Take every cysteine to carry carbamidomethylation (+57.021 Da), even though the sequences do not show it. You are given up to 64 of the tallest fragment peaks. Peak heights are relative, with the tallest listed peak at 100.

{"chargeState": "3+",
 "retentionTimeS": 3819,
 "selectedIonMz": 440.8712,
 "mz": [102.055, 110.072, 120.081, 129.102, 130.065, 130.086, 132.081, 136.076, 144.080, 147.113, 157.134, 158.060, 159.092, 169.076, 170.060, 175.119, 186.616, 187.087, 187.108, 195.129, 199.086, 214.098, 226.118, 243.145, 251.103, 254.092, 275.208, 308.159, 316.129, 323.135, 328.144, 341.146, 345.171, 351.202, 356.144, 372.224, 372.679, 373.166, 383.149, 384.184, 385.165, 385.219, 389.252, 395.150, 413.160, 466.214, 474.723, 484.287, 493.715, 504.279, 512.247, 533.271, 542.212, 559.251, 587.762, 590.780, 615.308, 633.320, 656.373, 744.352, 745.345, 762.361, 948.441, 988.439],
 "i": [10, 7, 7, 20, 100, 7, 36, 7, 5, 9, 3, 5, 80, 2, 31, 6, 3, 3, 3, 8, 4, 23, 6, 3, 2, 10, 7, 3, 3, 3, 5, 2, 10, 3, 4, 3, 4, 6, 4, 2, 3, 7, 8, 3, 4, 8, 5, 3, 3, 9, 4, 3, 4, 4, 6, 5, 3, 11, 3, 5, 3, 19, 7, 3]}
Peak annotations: 147.113 [y_1 +K]; 275.208 [y_2 +K]; 389.252 [y_3 +N]; 195.129 [y_3(2+)]; 504.279 [y_4 +D]; 633.320 [y_5 +E]; 762.361 [y_6 +E]; 948.441 [y_7 +W]; 474.723 [y_7(2+)]; 373.166 [b_2 +WW]; 559.251 [b_3 +W]; 129.102 [y_1-H2O]; 130.086 [y_1-NH3]; 372.224 [y_3-NH3]; 186.616 [y_3-NH3(2+)]; 615.308 [y_5-H2O]; 308.159 [y_5-H2O(2+)]; 744.352 [y_6-H2O]; 745.345 [y_6-NH3]; 372.679 [y_6-H2O(2+)]; 466.214 [y_7-NH3(2+)]; 345.171 [a_2]; 102.055 [immonium E]; 159.092 [immonium W]
Call: WWWEEDNKK (99%)
Formula: C63H81N15O17; Calculated monoisotopic mass: 1319.5935 Da; Error: -1.3 ppm; Matched intensity: 42%; Cleavages seen: 7 of 8; From protein: Adenosine 5'-phosphosulfate reductase (cysH, A0A3G8M4T3); Protein positions: 219-227; Neutral mass: 1319.592 Da

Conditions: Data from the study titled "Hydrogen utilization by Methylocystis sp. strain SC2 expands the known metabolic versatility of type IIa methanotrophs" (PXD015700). The sample under study is from Methylocystis hydrogenophila. The sample: strain: SC2; material: cells. Proteolytic enzyme: trypsin. Instrument: Q Exactive.